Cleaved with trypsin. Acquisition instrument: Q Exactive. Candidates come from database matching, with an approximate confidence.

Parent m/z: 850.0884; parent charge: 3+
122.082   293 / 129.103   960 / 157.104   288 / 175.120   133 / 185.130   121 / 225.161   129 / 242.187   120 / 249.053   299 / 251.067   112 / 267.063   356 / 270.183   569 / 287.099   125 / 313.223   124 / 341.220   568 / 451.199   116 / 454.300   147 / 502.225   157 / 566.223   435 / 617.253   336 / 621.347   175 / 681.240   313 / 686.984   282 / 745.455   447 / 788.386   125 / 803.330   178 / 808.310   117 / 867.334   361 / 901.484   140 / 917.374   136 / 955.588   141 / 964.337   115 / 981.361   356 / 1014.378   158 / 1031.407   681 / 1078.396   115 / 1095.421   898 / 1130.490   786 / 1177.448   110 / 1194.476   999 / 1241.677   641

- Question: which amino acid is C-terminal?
  Arginine (R)

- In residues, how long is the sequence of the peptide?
  The peptide has 22 residues.

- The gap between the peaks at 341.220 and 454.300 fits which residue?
  The distance between the peaks is 113.080, which fits the residue mass of leucine or isoleucine (L/I), 113.084.

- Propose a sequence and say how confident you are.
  {"GVLALKYPIDNGIVNNWDDM(+15.99)ER": 0.99}

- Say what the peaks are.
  [(129.103, "a2"), (175.120, "y1"), (185.130, "int. LA"), (242.187, "a3"), (270.183, "b3"), (287.099, "int. DNG"), (313.223, "a4"), (341.220, "b4"), (451.199, "y3"), (454.300, "b5"), (502.225, "y4-CH4SO"), (566.223, "y4"), (617.253, "y5-CH4SO"), (621.347, "b12++"), (681.240, "y5"), (745.455, "b7"), (803.330, "y6-CH4SO"), (867.334, "y6"), (917.374, "y7-CH4SO"), (955.588, "b9"), (964.337, "y7-NH3"), (981.361, "y7"), (1078.396, "y8-NH3"), (1095.421, "y8"), (1130.490, "y9-CH4SO"), (1177.448, "y9-NH3"), (1194.476, "y9"), (1241.677, "b12")]